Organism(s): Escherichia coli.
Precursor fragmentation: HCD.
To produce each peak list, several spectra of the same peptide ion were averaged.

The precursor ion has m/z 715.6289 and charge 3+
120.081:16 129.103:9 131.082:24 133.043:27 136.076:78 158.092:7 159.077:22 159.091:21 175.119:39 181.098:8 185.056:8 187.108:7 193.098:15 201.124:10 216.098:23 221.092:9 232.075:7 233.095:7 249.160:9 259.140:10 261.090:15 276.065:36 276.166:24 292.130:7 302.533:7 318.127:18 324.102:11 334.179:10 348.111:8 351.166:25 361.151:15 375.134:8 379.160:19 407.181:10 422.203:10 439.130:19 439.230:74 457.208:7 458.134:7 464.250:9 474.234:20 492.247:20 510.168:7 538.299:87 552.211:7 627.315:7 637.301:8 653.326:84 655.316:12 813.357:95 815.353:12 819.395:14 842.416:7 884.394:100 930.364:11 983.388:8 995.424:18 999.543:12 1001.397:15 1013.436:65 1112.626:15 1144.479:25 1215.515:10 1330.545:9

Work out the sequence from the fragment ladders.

Converting the precursor at m/z 715.6289 (3+) to neutral mass gives 2143.865 Da.

In the y series, reading runs from the C-terminus and begins at water plus a proton (19.018):
y1 175.119: +156.101 = R
y2 276.166: +101.047 = T
y3 439.230: +163.064 = Y
y4 538.299: +99.069 = V
y5 653.326: +115.027 = D
y? 813.357: +160.031 = tentatively C + G, order unknown
y? 884.394: +71.037 = A
y? 1013.436: +129.042 = E
y? 1144.479: +131.043 = M
y? 1215.515: +71.036 = A
y? 1330.545: +115.030 = D
From the final y ion to the whole peptide (MH+): 814.33 = a stretch of undetermined residues

In the b series, reading runs from the N-terminus and begins at a proton (1.007):
b2 159.077: +158.070 = tentatively A + S, or G + T, order unknown
b3 216.098: +57.021 = G
b4 379.160: +163.062 = Y
b5 492.247: +113.087 = L/I
b6 655.316: +163.069 = Y
b? 930.364: +275.048 = a stretch of undetermined residues
b? 1001.397: +71.033 = A

Across the two ladders, b 655.316 to the complement of y 1330.545: 160.02 = tentatively C + G, order unknown

Putting the steps together: (158.070 Da)GYLY(160.02 Da)DAMEA(160.031 Da)DVYTR. This is not a full sequence. Any L could be I.

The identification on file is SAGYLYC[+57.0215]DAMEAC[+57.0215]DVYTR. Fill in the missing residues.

158.070: SA, 158.069 by calculation
160.02: C[+57.0215], 160.031 by calculation
160.031: C[+57.0215], 160.031 by calculation
The peptide's calculated mass is 2143.865 Da.

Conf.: 0.99
Fragment ions: 131.082 is a2 | 133.043 is C(cam) immonium | 136.076 is Y immonium | 158.092 is y1-17 | 159.077 is b2 | 175.119 is y1 | 193.098 is int(GY-28) | 216.098 is b3 | 221.092 is int(GY) | 232.075 is int(AC[+57.0215]) | 233.095 is int(ME-28) | 259.140 is y2-17 | 261.090 is int(ME) | 276.065 is int(C[+57.0215]D) | 276.166 is y2 | 292.130 is int(AGY) | 324.102 is int(YC[+57.0215]) | 334.179 is int(GYL) | 351.166 is a4 | 361.151 is b4-18 | 375.134 is int(C[+57.0215]DV) | 379.160 is b4 | 407.181 is y6(2+) | 422.203 is y3-17 | 439.130 is int(YC[+57.0215]D) | 439.230 is y3 | 464.250 is a5 | 474.234 is b5-18 | 492.247 is b5 | 510.168 is int(YC[+57.0215]DA) | 538.299 is y4 | 552.211 is int(LYC[+57.0215]D) | 627.315 is a6 | 637.301 is b6-18 | 653.326 is y5 | 655.316 is b6 | 813.357 is y6 | 884.394 is y7 | 930.364 is b8 | 983.388 is b9-18 | 995.424 is y8-18 | 1001.397 is b9 | 1013.436 is y8 | 1144.479 is y9 | 1215.515 is y10 | 1330.545 is y11